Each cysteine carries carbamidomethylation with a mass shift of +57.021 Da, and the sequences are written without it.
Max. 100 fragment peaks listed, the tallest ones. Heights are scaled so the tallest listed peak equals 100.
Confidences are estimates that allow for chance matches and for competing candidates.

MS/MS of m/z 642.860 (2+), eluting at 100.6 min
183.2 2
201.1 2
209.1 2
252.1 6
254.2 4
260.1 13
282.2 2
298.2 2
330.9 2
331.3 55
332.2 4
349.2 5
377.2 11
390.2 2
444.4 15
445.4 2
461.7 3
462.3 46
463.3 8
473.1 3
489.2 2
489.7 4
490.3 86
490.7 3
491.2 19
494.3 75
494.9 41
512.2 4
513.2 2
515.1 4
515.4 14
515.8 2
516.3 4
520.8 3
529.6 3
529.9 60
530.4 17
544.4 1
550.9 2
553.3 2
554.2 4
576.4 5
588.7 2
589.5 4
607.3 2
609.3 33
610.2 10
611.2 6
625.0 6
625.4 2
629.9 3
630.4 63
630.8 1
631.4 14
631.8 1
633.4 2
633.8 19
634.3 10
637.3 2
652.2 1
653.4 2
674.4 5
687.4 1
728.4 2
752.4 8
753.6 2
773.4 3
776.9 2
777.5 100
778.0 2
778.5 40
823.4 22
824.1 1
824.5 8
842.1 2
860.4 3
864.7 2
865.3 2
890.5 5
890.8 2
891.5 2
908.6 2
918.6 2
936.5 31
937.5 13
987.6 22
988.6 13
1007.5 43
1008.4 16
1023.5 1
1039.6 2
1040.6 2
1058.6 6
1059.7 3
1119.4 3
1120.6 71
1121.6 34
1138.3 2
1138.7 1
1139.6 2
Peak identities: y2 +IK (260.1), y3 +A (331.3), y4 +I (444.4), y5 +A (515.4), y6 +D (630.4), y7 +F (777.5), y8 +L (890.5), y9 +P (987.6), y9^2 (494.3), y10 +A (1058.6), y10^2 (529.9), y10-H2O (1040.6), b4-H2O (377.2), b5-H2O (490.3), b7-H2O (752.4), b8-H2O (823.4), b9-H2O (936.5), b10-H2O (1007.5), b11-H2O (1120.6), prec-H2O^2 (633.8), y4+i (445.4), b7-H2O+i (753.6), b9-H2O+i (937.5), y9+i (988.6), b10-H2O+i (1008.4), y10+i (1059.7), b11-H2O+i (1121.6)
Best match: EPAPLFDAIAIK
Confidence: secure
Elemental formula: C61H97N13O17 | Theoretical neutral mass: 1283.7125 Da | Explained intensity: 66% | Cleavages seen: 9 of 11 | From protein: 3-hydroxyacyl-[acyl-carrier-protein] dehydratase (AB1Y20_014401, A0AB34IF45) | Residues: 56-67 | Taxon: Prymnesium parvum | Measured neutral mass: 1283.705 Da

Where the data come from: The biological source of the sample is Prymnesium parvum. Sample details: strain: 12B1; material: lyophilized cell pellet; extract: tryptic peptides (urea/SDS lysate). The protease here was trypsin. These are CID spectra acquired on Orbitrap Fusion. Low-resolution MS/MS; allow 0.5 m/z on fragment masses.